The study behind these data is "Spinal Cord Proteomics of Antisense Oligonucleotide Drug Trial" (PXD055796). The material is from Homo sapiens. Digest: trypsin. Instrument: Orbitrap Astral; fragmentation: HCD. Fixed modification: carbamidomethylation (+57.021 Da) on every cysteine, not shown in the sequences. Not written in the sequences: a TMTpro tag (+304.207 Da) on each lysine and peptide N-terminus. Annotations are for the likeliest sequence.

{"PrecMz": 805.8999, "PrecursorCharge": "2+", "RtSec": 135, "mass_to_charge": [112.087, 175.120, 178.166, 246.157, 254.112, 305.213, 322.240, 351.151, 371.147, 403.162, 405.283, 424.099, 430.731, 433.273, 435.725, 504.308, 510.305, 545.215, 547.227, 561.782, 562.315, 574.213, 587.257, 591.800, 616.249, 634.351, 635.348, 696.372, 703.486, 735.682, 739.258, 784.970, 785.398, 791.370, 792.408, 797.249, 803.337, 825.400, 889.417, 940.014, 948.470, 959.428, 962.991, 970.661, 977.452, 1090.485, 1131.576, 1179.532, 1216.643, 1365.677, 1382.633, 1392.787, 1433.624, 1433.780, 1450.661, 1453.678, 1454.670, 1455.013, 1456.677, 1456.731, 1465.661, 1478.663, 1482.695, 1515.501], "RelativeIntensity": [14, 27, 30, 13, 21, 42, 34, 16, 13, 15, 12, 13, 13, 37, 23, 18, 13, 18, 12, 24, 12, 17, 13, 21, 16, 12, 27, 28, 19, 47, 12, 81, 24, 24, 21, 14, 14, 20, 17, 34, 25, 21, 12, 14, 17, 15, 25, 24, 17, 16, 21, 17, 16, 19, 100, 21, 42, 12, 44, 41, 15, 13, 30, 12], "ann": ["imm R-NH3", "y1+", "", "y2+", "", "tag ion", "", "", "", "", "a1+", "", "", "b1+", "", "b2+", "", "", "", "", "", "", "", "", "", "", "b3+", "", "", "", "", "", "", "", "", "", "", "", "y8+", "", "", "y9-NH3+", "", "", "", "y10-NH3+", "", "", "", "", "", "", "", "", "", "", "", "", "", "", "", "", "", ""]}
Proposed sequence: QAMSPSVAECAR 90%
Modified residues: only the fixed ones
Cleavages seen: 6 of 11
From protein: E3 ubiquitin-protein ligase MYCBP2 (MYCBP2, O75592)
Position in protein: 3021-3032
Species: Homo sapiens
Order not shown by the fragments: P5-C10